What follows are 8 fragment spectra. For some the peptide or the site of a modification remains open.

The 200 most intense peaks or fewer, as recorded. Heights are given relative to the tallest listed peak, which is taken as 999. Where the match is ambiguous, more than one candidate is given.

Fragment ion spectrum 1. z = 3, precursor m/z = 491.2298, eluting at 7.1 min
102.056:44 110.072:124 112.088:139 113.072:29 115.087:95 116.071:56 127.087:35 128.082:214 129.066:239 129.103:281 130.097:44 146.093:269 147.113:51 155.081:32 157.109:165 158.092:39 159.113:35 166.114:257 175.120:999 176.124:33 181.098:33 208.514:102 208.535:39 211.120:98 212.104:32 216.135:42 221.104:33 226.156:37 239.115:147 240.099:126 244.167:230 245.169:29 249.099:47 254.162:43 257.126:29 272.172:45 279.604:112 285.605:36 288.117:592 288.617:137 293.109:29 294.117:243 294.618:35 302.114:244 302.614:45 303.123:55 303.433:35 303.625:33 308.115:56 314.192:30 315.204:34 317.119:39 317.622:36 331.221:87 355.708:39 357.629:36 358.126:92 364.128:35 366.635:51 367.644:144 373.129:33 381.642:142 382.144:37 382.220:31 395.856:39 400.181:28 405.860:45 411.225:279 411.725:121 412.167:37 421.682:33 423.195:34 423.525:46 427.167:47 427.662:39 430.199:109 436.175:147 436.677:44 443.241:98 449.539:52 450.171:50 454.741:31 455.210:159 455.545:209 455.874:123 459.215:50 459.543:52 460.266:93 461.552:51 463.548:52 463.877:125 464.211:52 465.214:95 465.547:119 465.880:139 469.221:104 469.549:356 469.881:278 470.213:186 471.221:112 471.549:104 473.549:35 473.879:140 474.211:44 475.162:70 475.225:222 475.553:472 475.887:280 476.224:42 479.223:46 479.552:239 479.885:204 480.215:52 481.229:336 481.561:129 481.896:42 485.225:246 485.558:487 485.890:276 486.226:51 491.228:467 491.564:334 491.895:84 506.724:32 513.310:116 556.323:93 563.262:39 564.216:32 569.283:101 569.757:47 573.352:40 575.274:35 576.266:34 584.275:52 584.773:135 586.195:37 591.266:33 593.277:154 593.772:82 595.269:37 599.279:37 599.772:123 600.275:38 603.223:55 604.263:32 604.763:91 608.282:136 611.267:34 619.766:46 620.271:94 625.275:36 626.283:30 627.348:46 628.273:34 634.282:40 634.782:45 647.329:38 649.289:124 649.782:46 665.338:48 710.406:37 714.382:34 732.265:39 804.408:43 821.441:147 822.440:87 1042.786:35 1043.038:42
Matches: {"QQPGPSEHIERR with a calcium ion in place of two protons (+37.947 Da); the site is not settled": 0.90}
Ion assignments: [(175.120, "y1"), (331.221, "y2"), (166.114, "y2²⁺"), (460.266, "y3"), (573.352, "y4"), (710.406, "y5"), (355.708, "y5²⁺"), (608.282, "y10²⁺"), (405.860, "y10³⁺"), (257.126, "b2"), (450.171, "b8²⁺"), (649.289, "b11²⁺"), (157.109, "y1-H2O"), (158.092, "y1-NH3"), (314.192, "y2-NH3"), (443.241, "y3-NH3"), (556.323, "y4-NH3"), (430.199, "y6-H2O²⁺"), (599.279, "y10-H2O²⁺"), (599.772, "y10-NH3²⁺"), (239.115, "b2-H2O"), (240.099, "b2-NH3"), (485.225, "p-H2O³⁺"), (485.558, "p-NH3³⁺"), (491.228, "p³⁺"), (102.056, "immonium E"), (110.072, "immonium H"), (112.088, "immonium R-NH3"), (176.124, "y1 iso1"), (485.890, "p-NH3³⁺ iso1"), (486.226, "p-NH3³⁺ iso2"), (491.564, "p³⁺ iso1"), (491.895, "p³⁺ iso2"), (600.275, "y10-NH3²⁺ iso1")]

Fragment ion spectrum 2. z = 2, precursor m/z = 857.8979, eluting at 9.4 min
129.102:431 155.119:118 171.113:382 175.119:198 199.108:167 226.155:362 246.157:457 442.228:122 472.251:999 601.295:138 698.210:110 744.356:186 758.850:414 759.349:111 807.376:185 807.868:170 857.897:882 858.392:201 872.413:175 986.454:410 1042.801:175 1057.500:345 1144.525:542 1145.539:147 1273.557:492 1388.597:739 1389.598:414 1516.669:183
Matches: {"TPKDESANQE(me)EPEAR": 0.85}
Ion assignments: [(175.119, "y1"), (246.157, "y2"), (472.251, "y4"), (601.295, "y5"), (744.356, "y6"), (872.413, "y7"), (986.454, "y8"), (1057.500, "y9"), (1144.525, "y10"), (1273.557, "y11"), (1388.597, "y12"), (758.850, "y13²⁺"), (807.376, "y14²⁺"), (199.108, "b2"), (442.228, "b4"), (171.113, "a2"), (857.897, "p²⁺"), (226.155, "PK internal"), (759.349, "y13²⁺ iso1"), (858.392, "p²⁺ iso1"), (1389.598, "y12 iso1")]

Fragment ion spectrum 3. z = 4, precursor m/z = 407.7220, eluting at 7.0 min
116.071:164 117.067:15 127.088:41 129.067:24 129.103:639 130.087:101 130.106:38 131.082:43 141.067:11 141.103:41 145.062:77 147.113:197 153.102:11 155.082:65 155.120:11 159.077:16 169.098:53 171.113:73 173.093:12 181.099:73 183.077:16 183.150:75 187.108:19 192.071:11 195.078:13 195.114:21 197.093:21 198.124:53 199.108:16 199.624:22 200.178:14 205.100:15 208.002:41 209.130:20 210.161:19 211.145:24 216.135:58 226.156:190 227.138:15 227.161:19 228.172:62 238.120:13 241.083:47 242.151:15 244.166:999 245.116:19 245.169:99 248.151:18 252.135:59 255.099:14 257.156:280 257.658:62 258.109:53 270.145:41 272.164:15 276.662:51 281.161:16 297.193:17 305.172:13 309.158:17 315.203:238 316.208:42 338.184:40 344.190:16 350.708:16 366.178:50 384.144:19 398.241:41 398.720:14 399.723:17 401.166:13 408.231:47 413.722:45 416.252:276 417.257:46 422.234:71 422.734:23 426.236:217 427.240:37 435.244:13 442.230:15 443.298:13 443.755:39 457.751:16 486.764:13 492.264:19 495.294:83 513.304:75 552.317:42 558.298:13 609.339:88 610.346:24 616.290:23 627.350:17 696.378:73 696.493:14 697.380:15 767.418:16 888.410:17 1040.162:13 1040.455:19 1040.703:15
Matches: {"KVSKQEE(me)ASGGPTAPK": 0.65, "KVSKQE(me)EASGGPTAPK": 0.25}
The peaks do not settle the modification site.
Ion assignments (top candidate): [(147.113, "y1"), (244.166, "y2"), (416.252, "y4"), (513.304, "y5"), (257.156, "y5²⁺"), (627.350, "y7"), (228.172, "b2"), (315.203, "b3"), (443.298, "b4"), (350.708, "b6²⁺"), (422.234, "b7²⁺"), (457.751, "b8²⁺"), (129.103, "y1-H2O"), (130.087, "y1-NH3"), (226.156, "y2-H2O"), (227.138, "y2-NH3"), (398.241, "y4-H2O"), (199.624, "y4-H2O²⁺"), (495.294, "y5-H2O"), (248.151, "y5-H2O²⁺"), (552.317, "y6-H2O"), (276.662, "y6-H2O²⁺"), (609.339, "y7-H2O"), (305.172, "y7-H2O²⁺"), (696.378, "y8-H2O"), (210.161, "b2-H2O"), (211.145, "b2-NH3"), (297.193, "b3-H2O"), (413.722, "b7-NH3²⁺"), (492.264, "b9-H2O²⁺"), (200.178, "a2"), (117.067, "SG-CO internal"), (127.088, "GP-CO internal"), (131.082, "AS-CO internal"), (141.067, "AS-H2O internal"), (141.103, "AP-CO internal"), (145.062, "SG internal"), (155.082, "GP internal"), (159.077, "AS internal"), (169.098, "AP internal"), (171.113, "PT-CO internal"), (173.093, "TA internal"), (181.099, "PT-H2O internal"), (187.108, "VS internal"), (198.124, "SK-H2O internal"), (199.108, "PT internal"), (216.135, "SK internal"), (252.135, "PTA-H2O internal"), (258.109, "QE internal"), (270.145, "PTA internal"), (401.166, "QEE(me) internal"), (130.106, "y1-H2O iso1"), (227.161, "y2-H2O iso1"), (245.169, "y2 iso1"), (257.658, "y5²⁺ iso1"), (316.208, "b3 iso1"), (417.257, "y4 iso1"), (422.734, "b7²⁺ iso1"), (610.346, "y7-H2O iso1"), (697.380, "y8-H2O iso1")]

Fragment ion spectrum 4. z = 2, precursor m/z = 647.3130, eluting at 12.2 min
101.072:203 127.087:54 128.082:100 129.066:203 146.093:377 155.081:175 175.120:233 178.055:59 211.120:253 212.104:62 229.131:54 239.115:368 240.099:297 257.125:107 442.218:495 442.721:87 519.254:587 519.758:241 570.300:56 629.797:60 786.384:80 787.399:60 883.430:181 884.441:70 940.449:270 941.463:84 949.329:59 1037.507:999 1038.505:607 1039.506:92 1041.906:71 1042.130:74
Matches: {"QQPGPSEH(ox)IER": 0.70}
Ion assignments: [(175.120, "y1"), (570.300, "y4"), (786.384, "y6"), (883.430, "y7"), (442.218, "y7²⁺"), (940.449, "y8"), (1037.507, "y9"), (519.254, "y9²⁺"), (257.125, "b2"), (239.115, "b2-H2O"), (240.099, "b2-NH3"), (101.072, "a1"), (229.131, "a2"), (127.087, "PG-CO internal"), (155.081, "PG internal"), (442.721, "y7²⁺ iso1"), (519.758, "y9²⁺ iso1"), (884.441, "y7 iso1"), (1038.505, "y9 iso1"), (1039.506, "y9 iso2")]

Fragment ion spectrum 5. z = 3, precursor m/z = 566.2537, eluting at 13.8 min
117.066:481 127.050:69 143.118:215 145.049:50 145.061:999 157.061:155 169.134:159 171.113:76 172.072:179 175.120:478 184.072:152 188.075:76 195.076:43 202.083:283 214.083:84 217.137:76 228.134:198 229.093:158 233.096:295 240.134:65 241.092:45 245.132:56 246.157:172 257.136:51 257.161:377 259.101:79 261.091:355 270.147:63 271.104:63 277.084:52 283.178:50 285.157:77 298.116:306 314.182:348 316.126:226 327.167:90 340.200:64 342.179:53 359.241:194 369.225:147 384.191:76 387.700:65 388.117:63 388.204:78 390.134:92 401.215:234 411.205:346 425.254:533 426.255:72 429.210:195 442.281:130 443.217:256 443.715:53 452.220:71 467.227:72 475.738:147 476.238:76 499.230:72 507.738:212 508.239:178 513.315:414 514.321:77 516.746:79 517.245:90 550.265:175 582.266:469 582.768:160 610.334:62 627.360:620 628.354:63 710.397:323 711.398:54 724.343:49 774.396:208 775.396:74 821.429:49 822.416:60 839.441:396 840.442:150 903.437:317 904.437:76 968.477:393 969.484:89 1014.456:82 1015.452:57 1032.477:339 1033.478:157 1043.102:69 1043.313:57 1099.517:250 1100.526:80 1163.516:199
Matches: {"SGGGGLM(ox)EEM(cam)NAMLAR": 0.15, "SGGGGLM(ox)EE(cam)MNAMLAR": 0.10, "SGGGGLM(ox)E(cam)EMNAMLAR": 0.10, "SGGGGLM(ox)EEMNAM(cam)LAR": 0.05}
The peaks do not settle the modification site.
Ion assignments (top candidate): [(175.120, "y1"), (246.157, "y2"), (359.241, "y3"), (499.230, "y13³⁺"), (145.061, "b2"), (202.083, "b3"), (259.101, "b4"), (316.126, "b5"), (429.210, "b6"), (127.050, "b2-H2O"), (184.072, "b3-H2O"), (241.092, "b4-H2O"), (298.116, "b5-H2O"), (117.066, "a2"), (401.215, "a6"), (172.072, "GGG internal"), (228.134, "GGL internal"), (229.093, "GGGG internal"), (285.157, "GGGL internal")]

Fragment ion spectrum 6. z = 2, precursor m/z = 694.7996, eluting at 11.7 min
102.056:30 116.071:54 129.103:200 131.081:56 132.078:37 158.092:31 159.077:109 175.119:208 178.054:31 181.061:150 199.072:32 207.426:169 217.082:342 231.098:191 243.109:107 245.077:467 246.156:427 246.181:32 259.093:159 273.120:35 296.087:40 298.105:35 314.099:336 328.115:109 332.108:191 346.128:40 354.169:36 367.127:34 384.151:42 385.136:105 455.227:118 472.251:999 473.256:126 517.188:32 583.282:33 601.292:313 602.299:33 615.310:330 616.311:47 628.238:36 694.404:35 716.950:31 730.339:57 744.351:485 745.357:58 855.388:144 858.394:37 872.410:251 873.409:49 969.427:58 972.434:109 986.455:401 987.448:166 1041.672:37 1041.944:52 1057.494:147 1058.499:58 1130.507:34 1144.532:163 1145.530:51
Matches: {"DESANQE(me)EPEAR": 0.80, "DESANQEE(me)PEAR": 0.10}
The peaks do not settle the modification site.
Ion assignments (top candidate): [(175.119, "y1"), (246.156, "y2"), (472.251, "y4"), (601.292, "y5"), (744.351, "y6"), (872.410, "y7"), (986.455, "y8"), (1057.494, "y9"), (1144.532, "y10"), (245.077, "b2"), (332.108, "b3"), (517.188, "b5"), (158.092, "y1-NH3"), (455.227, "y4-NH3"), (583.282, "y5-H2O"), (855.388, "y7-NH3"), (969.427, "y8-NH3"), (314.099, "b3-H2O"), (385.136, "b4-H2O"), (217.082, "a2"), (131.081, "SA-CO internal"), (159.077, "SA internal"), (243.109, "NQ internal"), (273.120, "SAN internal"), (102.056, "immonium E"), (473.256, "y4 iso1"), (602.299, "y5 iso1"), (745.357, "y6 iso1"), (873.409, "y7 iso1"), (1058.499, "y9 iso1"), (1145.530, "y10 iso1")]

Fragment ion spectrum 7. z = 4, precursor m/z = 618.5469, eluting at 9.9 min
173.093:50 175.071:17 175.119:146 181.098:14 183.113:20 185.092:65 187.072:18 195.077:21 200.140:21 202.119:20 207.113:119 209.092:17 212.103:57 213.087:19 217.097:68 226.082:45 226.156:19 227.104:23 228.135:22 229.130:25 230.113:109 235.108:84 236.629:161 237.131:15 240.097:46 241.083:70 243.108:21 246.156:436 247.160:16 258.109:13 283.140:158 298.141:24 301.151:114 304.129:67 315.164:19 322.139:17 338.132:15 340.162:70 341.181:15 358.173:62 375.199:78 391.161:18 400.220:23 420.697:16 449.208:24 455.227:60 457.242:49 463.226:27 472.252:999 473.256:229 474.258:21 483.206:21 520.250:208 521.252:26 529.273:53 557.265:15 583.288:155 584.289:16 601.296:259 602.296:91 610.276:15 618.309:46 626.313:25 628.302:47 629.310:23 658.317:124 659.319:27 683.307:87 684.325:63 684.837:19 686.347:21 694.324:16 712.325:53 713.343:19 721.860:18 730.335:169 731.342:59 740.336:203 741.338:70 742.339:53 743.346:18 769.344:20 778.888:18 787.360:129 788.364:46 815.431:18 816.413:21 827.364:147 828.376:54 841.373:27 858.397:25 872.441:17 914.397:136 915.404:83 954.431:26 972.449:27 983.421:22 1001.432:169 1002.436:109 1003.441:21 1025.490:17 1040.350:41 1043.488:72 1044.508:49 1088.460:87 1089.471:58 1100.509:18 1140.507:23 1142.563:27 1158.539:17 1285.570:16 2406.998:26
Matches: not identified

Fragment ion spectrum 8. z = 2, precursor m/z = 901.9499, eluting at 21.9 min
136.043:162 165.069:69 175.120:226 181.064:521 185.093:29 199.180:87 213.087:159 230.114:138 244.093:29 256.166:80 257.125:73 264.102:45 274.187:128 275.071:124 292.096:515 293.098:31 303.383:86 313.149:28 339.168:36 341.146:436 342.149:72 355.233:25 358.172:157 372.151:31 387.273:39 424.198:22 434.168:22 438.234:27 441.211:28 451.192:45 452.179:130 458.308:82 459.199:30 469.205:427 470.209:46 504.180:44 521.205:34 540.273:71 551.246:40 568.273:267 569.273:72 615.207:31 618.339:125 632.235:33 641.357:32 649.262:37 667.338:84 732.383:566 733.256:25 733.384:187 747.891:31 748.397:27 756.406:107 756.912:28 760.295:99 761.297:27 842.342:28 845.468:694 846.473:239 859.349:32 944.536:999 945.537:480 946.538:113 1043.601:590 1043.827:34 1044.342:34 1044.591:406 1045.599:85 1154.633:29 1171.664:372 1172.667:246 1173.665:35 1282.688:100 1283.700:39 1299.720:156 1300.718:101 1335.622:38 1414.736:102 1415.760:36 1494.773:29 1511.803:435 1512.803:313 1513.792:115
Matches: {"M(diox)QPDQQVVINC(cam)AIVR": 0.85}
Ion assignments: [(175.120, "y1"), (274.187, "y2"), (387.273, "y3"), (458.308, "y4"), (618.339, "y5"), (732.383, "y6"), (845.468, "y7"), (944.536, "y8"), (1043.601, "y9"), (1171.664, "y10"), (1299.720, "y11"), (1414.736, "y12"), (1511.803, "y13"), (756.406, "y13²⁺"), (292.096, "b2"), (504.180, "b4"), (632.235, "b5"), (760.295, "b6"), (1154.633, "y10-NH3"), (1282.688, "y11-NH3"), (1494.773, "y13-NH3"), (747.891, "y13-NH3²⁺"), (275.071, "b2-NH3"), (615.207, "b5-NH3"), (842.342, "b7-NH3"), (136.043, "a1"), (264.102, "a2"), (185.093, "PD-CO internal"), (213.087, "PD internal"), (244.093, "DQ internal"), (257.125, "QQ internal"), (341.146, "QPD internal"), (372.151, "DQQ internal"), (459.199, "INC(cam)A internal"), (469.205, "QPDQ internal"), (568.273, "PDQQV internal"), (667.338, "PDQQVV internal"), (293.098, "b2 iso1"), (342.149, "QPD internal iso1"), (470.209, "QPDQ internal iso1"), (569.273, "PDQQV internal iso1"), (733.384, "y6 iso1"), (748.397, "y13-NH3²⁺ iso1"), (756.912, "y13²⁺ iso1"), (761.297, "b6 iso1"), (846.473, "y7 iso1"), (945.537, "y8 iso1"), (946.538, "y8 iso2"), (1172.667, "y10 iso1"), (1173.665, "y10 iso2"), (1283.700, "y11-NH3 iso1"), (1300.718, "y11 iso1"), (1512.803, "y13 iso1")]

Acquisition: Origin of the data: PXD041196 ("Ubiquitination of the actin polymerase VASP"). Sample organism: Homo sapiens. The study maps ubiquitination sites on the actin polymerase VASP. Myc-tagged human VASP was expressed in HEK293 cells treated with the proteasome inhibitor MG-132, immunoprecipitated, gel-purified and digested with ArgC or trypsin to identify ubiquitinated lysines. Sample details: strain: HEK293; material: immunoprecipitated Myc-VASP gel band; genotype: overexpression of Myc-tagged human VASP; treatment: MG-132; dose: 10 µM; time: 1 h; extract: Myc immunoprecipitation. Digest: trypsin. The peptide ions were fragmented by HCD; the mass spectrometer was Q Exactive HF.